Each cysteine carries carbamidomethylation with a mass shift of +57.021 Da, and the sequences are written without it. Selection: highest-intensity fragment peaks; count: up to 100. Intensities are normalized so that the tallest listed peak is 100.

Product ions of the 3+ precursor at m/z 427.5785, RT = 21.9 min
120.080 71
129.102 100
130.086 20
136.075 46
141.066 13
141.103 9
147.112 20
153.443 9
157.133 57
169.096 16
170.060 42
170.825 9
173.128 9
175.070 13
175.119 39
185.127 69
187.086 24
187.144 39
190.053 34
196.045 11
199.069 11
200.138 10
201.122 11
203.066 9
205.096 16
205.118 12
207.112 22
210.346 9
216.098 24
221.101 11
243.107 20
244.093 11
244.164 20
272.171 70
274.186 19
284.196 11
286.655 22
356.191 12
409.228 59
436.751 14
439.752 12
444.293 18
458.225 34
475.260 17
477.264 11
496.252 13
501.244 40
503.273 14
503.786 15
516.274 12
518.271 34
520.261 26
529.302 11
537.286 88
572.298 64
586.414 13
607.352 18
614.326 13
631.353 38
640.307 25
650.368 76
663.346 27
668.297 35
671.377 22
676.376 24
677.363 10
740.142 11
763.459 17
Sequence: KFGANILQHPR, almost certain, 99%
Formula: C58H93N19O14
Calculated mass: 1279.7149 Da
Precursor error: -1.0 ppm
Taxon: Caenorhabditis elegans
Precursor neutral mass: 1279.714 Da
Order not shown by the fragments: K1-N5
Explained peaks:
immonium F	120.080
y1	175.119
y3 2+	205.118
int GAN	243.107
y2	272.171
int GANI	356.191
y3	409.228
b8 2+	436.751
b5-NH3	501.244
b5	518.271
y4-NH3	520.261
y4	537.286
b6-NH3	614.326
b6	631.353
y5	650.368
y6	763.459

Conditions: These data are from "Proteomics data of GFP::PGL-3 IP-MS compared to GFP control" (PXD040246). Organism of origin: Caenorhabditis elegans. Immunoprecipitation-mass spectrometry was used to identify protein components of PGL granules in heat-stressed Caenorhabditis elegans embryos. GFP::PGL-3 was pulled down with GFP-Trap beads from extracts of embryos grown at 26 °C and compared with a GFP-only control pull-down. Experimental condition: material: embryos; treatment: heat stress (26 °C); extract: GFP-Trap immunoprecipitation. For digestion, trypsin was used. Instrument: Orbitrap Exploris 480; fragmentation: HCD.